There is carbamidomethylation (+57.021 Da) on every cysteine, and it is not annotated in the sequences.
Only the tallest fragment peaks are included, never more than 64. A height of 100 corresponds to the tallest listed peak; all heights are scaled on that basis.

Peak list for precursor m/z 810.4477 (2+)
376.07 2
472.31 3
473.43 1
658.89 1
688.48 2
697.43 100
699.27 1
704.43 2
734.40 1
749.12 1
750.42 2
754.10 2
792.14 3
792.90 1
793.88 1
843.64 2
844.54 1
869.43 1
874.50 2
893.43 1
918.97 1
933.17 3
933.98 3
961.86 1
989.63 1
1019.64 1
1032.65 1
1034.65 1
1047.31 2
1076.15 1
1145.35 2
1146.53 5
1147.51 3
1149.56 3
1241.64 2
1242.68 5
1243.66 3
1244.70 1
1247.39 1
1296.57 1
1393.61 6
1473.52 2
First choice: ILPFCDGIMTVLLK
Estimated confidence: 99%
Calculated mass: 1618.8827 Da; Explained intensity: 64%; Cleavages seen: 4 of 13; Source protein: Importin beta 1 (Os05g0353400, B9FH83); Order not fixed by the main ion series: P3-F4, C5-I8, M9-T10, V11-K14
Ion assignments: y4 472.31 | y4 isotope 473.43 | y12++ 697.43 | y6 704.43 | y10 1149.56 | y12 1393.61

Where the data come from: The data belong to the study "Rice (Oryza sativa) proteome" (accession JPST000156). Taxonomy: Oryza sativa. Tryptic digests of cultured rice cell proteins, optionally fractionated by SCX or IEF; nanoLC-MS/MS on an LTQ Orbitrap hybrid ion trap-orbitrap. Sample conditions: material: undifferentiated cultured cells; extract: tryptic digest. Digest: trypsin. MS instrument: LTQ Orbitrap. Fragment tolerance: 0.5 m/z.